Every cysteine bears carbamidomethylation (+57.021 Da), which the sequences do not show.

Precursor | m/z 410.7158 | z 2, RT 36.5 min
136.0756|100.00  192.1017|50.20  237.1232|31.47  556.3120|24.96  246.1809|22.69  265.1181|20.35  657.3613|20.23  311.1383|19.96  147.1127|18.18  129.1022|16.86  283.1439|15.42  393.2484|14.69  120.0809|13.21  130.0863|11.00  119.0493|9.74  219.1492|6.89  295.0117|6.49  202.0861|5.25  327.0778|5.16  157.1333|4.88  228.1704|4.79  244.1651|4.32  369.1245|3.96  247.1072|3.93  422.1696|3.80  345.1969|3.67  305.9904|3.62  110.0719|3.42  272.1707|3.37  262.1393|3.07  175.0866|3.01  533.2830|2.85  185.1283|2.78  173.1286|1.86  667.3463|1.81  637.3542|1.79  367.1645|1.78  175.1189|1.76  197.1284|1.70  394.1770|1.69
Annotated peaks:
120.0809  imm(F)
129.1022  y1-H2O
130.0863  y1-NH3
136.0756  imm(Y)
147.1127  y1
228.1704  y2-H2O
237.1232  a2
246.1809  y2
247.1072  b2-H2O
265.1181  b2
283.1439  internal YF-CO
311.1383  internal YF
393.2484  y3
556.3120  y4
657.3613  y5
Top candidate: YTYFVK
Probability correct: 0.99
Modifications: none
Chemical formula: C42H57N7O10
Monoisotopic mass: 819.4167 Da
Backbone bonds with an ion: 5 of 5
Protein match: A disintegrin and metalloproteinase with thrombospondin motifs 1 (ADAMTS1, Q9UHI8)
Observed mass: 819.417 Da
Order not fixed by the main ion series: none

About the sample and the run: The sample derives from Homo sapiens. Digestion enzyme: trypsin. Fragment ions were generated by HCD.